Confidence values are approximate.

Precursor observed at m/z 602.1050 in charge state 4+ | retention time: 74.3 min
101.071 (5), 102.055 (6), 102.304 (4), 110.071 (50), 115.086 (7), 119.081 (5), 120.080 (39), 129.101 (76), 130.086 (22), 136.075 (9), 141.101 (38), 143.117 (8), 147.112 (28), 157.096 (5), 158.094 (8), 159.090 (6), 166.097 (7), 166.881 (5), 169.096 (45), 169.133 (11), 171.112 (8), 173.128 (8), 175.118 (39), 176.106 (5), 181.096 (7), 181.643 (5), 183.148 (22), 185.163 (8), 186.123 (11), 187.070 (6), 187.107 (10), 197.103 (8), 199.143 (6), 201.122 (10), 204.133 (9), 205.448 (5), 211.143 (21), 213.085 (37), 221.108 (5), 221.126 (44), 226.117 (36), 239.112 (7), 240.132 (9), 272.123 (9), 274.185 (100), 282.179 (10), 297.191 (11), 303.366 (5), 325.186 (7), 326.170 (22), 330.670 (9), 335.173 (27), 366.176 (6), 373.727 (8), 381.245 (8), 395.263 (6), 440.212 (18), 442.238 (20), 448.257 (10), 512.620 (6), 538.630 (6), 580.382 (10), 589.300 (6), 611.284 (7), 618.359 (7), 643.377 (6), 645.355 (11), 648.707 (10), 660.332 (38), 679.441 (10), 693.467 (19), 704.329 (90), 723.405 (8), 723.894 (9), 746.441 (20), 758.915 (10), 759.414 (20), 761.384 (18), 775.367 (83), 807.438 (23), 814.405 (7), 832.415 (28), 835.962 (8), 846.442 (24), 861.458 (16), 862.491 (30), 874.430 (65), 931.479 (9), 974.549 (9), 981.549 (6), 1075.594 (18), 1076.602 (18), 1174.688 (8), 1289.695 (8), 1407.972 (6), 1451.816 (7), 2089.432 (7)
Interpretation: IGKLPIAVPAGVDVTIDGRTVSVK
Confidence: fairly confident, 90%
Calculated monoisotopic mass: 2404.4053 Da
Precursor mass error: -6.0 ppm
Matched intensity: 23%
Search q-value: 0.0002
Precursor neutral mass: 2404.391 Da
Order not fixed by the main ion series: I1-G2, K3-A7, G11-V12, G18-V23
Assigned peaks: y1-H2O+ at 129.10, y1-NH3+ at 130.09, b3-H2O++ at 141.10, a2+ at 143.12, y1+ at 147.11, b2+ at 171.11, b3-NH3+ at 282.18, y7++ at 373.73, b4-NH3+ at 395.26, y16+++ at 538.63, y12++ at 645.36, b7+ at 693.47, y14++ at 723.41, y7+ at 746.44, y15++ at 758.92, y16++ at 807.44, y8+ at 861.46, y9+ at 974.55, y10+ at 1075.59, y10+ isotope at 1076.60, y11+ at 1174.69, y12+ at 1289.70

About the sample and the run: Derived from Streptomyces coelicolor A3(2). Conditions of this sample: strain: A3(2); material: 70S ribosome fraction; genotype: wild type; treatment: untreated. Digestion protease: trypsin. MS/MS on Q Exactive, fragmentation by HCD.